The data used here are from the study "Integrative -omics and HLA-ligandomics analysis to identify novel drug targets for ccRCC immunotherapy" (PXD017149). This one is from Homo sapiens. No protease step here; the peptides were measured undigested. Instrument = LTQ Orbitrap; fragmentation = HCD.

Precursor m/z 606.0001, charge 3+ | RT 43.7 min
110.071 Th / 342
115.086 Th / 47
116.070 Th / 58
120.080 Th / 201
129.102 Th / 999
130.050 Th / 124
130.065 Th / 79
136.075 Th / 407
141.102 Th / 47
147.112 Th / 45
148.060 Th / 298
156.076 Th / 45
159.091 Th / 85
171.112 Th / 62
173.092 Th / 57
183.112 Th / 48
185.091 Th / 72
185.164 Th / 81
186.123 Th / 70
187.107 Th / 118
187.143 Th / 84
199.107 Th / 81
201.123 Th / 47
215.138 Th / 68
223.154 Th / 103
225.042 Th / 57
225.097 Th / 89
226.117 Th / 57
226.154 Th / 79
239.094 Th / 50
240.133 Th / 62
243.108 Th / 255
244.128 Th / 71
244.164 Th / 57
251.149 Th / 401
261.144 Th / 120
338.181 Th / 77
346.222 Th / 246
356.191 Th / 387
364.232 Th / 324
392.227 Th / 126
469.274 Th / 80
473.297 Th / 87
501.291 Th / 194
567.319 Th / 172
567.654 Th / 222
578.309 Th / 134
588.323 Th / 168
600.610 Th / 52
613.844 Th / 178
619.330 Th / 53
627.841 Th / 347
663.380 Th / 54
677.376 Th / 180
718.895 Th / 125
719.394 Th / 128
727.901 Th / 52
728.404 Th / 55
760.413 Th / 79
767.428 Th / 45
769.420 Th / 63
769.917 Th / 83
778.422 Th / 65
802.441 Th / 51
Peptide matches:
* KDTLTSRPAQGVVTTLE (confidence 99%)
Molecular formula: C77H134N22O28 | Monoisotopic mass: 1814.9738 Da | Error: +2.6 ppm | Share of listed intensity explained: 28% | Cleavages seen: 9 of 16 | Precursor neutral mass: 1814.978 Da | Residues the ladder does not order: K1-D2, L4-R7, P8-G11
Peaks accounted for:
148.060	y1
261.144	y2
244.128	b2
173.092	b3++
802.441	b7
578.309	b11++
627.841	b12++
677.376	b13++
727.901	b14++
778.422	b15++
130.050	y1-H2O
226.117	b2-H2O
619.330	b12-NH3++
718.895	b14-H2O++
769.420	b15-H2O++
356.191	internal-AQGV
719.394	b14-H2O++ 13C
728.404	b14++ 13C
769.917	b15-H2O++ 13C